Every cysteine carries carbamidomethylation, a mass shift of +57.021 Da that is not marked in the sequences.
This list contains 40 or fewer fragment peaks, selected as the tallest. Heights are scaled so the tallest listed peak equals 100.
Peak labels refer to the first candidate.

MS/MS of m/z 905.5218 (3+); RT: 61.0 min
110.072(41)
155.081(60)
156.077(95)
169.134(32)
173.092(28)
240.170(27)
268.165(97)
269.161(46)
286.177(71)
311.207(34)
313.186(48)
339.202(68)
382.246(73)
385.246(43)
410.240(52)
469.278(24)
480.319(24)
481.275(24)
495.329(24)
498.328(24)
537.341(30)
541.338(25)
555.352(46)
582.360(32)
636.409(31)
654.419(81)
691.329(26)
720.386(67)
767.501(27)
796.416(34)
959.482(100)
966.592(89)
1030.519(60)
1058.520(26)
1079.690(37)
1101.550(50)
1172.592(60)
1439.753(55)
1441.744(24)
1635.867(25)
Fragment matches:
mz,ion
156.077,y1 +H
269.161,y2 +I
382.246,y3 +L
495.329,y4 +L
796.416,y7 +DDA
959.482,y8 +Y
1030.519,y9 +A
1101.550,y10 +A
1172.592,y11 +A
1439.753,y14 +PGL
720.386,y14^2+
1635.867,y16 +PV
173.092,b2 +TA
286.177,b3 +L
385.246,b4 +V
498.328,b5 +L
555.352,b6 +G
654.419,b7 +V
767.501,b8 +I
966.592,b10 +QA
1079.690,b11 +L
155.081,b2-18
268.165,b3-18
480.319,b5-18
537.341,b6-18
636.409,b7-18
313.186,internal IQA
339.202,internal PGLA
410.240,internal QALP
481.275,internal PGLAAA
110.072,imm. H
First choice: TALVLGVIQALPVPGLAAAYDDALLIH
Estimated confidence: secure
Also possible: none found
Formula: C127H208N30O35; Organism: Homo sapiens; Measured neutral mass: 2713.544 Da

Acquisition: This one is from Homo sapiens. Fragmentation by HCD.